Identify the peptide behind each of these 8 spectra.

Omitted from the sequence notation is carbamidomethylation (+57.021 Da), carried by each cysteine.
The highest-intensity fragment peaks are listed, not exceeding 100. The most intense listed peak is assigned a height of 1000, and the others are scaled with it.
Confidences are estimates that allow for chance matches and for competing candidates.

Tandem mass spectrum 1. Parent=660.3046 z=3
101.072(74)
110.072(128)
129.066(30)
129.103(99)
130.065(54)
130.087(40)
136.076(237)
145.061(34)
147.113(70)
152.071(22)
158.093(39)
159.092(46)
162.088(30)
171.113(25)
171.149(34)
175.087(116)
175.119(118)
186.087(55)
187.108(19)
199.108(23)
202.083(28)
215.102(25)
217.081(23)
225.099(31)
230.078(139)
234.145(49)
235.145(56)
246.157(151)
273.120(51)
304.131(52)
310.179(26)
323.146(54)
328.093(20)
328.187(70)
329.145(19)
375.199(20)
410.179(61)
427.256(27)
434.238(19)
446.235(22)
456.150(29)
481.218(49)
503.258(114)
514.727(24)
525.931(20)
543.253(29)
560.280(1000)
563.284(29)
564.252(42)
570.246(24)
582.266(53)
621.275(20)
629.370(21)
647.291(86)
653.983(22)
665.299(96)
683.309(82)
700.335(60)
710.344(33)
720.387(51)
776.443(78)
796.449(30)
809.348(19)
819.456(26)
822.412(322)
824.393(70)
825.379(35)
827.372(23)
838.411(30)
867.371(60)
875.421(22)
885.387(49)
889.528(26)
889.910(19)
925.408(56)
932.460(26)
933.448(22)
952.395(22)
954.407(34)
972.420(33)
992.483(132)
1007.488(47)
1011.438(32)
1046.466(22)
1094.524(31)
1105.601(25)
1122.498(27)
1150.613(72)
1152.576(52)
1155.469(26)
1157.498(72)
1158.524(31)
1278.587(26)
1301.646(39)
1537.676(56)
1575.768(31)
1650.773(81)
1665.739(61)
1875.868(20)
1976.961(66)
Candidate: DNVSEDKAQPANFESATR
P(correct): 90%
Modifications: none
Marked peaks:
230.078,b2
992.483,y9
175.119,y1
1650.773,y15
101.072,imm. Q
824.393,y7
1301.646,y12-18
158.093,y1-17
710.344,y6
563.284,y5
202.083,a2
932.460,y17^2
875.421,y16^2
434.238,y4
329.145,b3

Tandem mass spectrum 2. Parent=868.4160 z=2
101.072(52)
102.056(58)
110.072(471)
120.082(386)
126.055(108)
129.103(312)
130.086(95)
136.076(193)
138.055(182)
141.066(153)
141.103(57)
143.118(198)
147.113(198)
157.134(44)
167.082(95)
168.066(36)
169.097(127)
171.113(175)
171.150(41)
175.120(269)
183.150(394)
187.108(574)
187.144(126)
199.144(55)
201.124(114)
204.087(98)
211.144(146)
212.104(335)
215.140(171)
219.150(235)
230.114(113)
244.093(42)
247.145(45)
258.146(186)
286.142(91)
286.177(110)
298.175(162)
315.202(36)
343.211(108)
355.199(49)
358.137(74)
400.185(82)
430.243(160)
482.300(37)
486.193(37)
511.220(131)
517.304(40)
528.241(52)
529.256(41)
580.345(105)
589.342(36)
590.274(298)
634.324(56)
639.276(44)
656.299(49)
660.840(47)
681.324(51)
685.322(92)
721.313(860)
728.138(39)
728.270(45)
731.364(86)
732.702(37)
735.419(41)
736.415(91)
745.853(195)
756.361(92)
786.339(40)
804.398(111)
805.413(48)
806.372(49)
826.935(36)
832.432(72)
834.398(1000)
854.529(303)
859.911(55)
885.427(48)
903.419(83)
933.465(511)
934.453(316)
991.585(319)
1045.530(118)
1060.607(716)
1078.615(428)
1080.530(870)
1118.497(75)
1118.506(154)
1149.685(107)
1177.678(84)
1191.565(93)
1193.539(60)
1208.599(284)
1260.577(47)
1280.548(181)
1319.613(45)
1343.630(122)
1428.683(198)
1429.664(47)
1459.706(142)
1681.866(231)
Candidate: AVDNQQFVIMCSPAR
P(correct): 99%
Modifications: only the fixed ones
Marked peaks:
834.398,y7
1080.530,y9
721.313,y6
933.465,y8
120.082,imm. F
590.274,y5
1208.599,y10
175.120,y1
143.118,a2
258.146,a3
171.113,b2
430.243,y4
511.220,b5-17
343.211,y3
1191.565,y10-17
286.142,b3
400.185,b4
358.137,internal DNQ
859.911,parent-17^2
101.072,imm. Q
528.241,b5
656.299,b6
1319.613,y11-17
639.276,b6-17
786.339,b7-17
486.193,internal DNQQ

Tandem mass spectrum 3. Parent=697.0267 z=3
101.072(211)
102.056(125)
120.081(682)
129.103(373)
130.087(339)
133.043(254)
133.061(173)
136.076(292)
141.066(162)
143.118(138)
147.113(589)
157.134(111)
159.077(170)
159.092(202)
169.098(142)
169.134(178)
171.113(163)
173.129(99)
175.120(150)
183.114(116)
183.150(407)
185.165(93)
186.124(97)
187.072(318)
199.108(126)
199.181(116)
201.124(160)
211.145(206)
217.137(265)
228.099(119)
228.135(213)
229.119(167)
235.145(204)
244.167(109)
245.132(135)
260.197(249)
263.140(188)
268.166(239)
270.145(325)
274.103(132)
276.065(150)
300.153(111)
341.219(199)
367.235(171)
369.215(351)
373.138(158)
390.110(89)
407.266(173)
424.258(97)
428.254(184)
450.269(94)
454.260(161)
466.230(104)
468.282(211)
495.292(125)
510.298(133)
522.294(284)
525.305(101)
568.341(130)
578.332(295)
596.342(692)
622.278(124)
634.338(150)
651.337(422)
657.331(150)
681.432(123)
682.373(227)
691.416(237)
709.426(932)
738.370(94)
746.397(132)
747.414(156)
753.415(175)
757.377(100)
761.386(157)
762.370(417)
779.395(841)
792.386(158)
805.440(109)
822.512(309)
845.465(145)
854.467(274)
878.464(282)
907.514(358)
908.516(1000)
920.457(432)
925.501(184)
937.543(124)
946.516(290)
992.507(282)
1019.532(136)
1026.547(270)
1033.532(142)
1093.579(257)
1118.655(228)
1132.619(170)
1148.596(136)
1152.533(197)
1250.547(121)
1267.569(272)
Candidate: TPAVVGALIDCNVQEDFIK
P(correct): 99%
Modifications: only the fixed ones
Marked peaks:
709.426,b8
779.395,y6
596.342,b7
120.081,imm. F
147.113,y1
651.337,y5
762.370,y6-17
129.103,y1-18
369.215,b4
130.087,y1-17
270.145,b3
822.512,b9
578.332,b7-18
522.294,y4
992.507,y8
878.464,y7
1267.569,y10
133.043,imm. C(cam)
260.197,y2
268.166,internal PAV
691.416,b8-18
228.135,internal VQ
101.072,imm. Q
468.282,b5
341.219,a4
1152.533,y9
407.266,y3
367.235,internal PAVV
229.119,internal ID
171.113,a2
201.124,internal ID-28
373.138,internal QED
761.386,y6-18
276.065,internal DC
169.098,internal PA
199.108,b2
495.292,internal PAVVGA
102.056,imm. E
937.543,b10
681.432,a8
1250.547,y10-17
525.305,b6
424.258,internal PAVVG
450.269,b5-18
738.370,y12-18^2
390.110,internal DCN

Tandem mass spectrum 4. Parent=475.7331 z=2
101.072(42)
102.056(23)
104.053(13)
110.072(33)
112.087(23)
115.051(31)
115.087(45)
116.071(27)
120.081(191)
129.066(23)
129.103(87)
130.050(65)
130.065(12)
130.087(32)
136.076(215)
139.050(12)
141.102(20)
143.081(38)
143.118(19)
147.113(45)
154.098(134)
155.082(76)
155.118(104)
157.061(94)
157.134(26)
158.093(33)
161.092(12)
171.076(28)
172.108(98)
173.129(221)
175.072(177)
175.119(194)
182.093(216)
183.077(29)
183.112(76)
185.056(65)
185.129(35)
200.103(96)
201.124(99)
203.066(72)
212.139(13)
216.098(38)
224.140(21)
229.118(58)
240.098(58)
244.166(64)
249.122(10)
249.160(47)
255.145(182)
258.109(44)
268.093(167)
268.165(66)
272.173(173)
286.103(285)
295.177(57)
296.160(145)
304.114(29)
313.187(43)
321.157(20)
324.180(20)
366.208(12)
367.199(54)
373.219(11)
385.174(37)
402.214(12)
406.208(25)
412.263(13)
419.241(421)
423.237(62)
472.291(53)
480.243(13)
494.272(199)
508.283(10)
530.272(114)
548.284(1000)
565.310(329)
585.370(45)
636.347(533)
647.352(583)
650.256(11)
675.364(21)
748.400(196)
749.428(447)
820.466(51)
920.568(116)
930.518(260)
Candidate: DSTVEFPR
P(correct): 99%
Modifications: none
Marked peaks:
548.284,y4
647.352,y5
419.241,y3
286.103,b3-18
173.129,internal TV-28
748.400,y6
175.119,y1
120.081,imm. F
255.145,y2-17
175.072,a2
272.173,y2
530.272,y4-18
201.124,internal TV
183.112,internal TV-18
203.066,b2
185.056,b2-18
229.118,internal VE
385.174,b4-18
158.093,y1-17
304.114,b3
112.087,imm. R-17
102.056,imm. E
324.180,y5^2
402.214,y3-17

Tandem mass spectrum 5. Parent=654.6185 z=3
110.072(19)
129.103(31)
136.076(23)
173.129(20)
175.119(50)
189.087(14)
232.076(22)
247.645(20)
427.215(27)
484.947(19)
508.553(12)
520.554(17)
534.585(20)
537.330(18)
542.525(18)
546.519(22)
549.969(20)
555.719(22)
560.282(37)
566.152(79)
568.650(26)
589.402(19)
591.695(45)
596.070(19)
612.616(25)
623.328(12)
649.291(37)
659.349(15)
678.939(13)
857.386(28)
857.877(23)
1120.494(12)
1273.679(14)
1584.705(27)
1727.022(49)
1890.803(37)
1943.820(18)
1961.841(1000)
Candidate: ACEYGRENETEEYRR
P(correct): 90%
Modifications: only the fixed ones
Marked peaks:
1961.841,parent
175.119,y1
1890.803,y14
857.386,y13-17^2
1584.705,y12-17
427.215,y6^2
136.076,imm. Y
232.076,b2
534.585,y12^3
247.645,y3^2
623.328,y4

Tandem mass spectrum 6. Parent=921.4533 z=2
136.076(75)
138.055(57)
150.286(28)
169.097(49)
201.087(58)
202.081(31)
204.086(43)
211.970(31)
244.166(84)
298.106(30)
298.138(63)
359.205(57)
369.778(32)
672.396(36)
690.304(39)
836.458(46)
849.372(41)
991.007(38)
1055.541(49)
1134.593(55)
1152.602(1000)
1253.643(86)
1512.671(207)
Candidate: NSASSAATPPSTPGSVAPSR
P(correct): 90%
Modifications: none
Marked peaks:
1152.602,y12
1253.643,y13
359.205,y3
1134.593,y12-18
169.097,internal AP
1055.541,y11
690.304,b8
202.081,b2

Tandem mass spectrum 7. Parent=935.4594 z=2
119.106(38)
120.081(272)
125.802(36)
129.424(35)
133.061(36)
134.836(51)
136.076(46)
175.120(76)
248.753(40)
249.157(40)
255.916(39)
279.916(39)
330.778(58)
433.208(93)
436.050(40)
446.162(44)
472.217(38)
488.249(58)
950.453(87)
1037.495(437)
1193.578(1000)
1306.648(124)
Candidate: LGFDMIGVSSVSEEMLR
P(correct): 90%
Modifications: none
Marked peaks:
1193.578,b12
1037.495,y9
120.081,imm. F
1306.648,y12
433.208,b4
950.453,y8
175.120,y1

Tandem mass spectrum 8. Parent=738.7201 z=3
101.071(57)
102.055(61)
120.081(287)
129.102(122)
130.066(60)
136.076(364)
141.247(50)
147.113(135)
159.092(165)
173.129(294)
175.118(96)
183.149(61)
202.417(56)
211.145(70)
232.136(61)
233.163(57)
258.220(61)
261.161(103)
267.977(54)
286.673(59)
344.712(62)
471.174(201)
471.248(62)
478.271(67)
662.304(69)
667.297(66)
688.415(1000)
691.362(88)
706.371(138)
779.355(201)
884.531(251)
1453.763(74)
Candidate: TVTALCTIPEEDPVPLFVGR
P(correct): 90%
Modifications: only the fixed ones
Marked peaks:
688.415,y6
173.129,a2
120.081,imm. F
884.531,y8
471.174,internal PEED
261.161,internal LF
175.118,y1
211.145,internal IP
478.271,y4
344.712,y6^2
183.149,internal IP-28
102.055,imm. E
232.136,y2
233.163,internal LF-28

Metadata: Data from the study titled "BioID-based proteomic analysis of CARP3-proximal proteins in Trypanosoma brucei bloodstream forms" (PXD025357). In terms of species, the sample is from Trypanosoma brucei. Proteolytic enzyme: trypsin. What were the spectra measured on? Q Exactive. Fragment peaks have been charge-reduced to 1+ wherever their charge could be determined.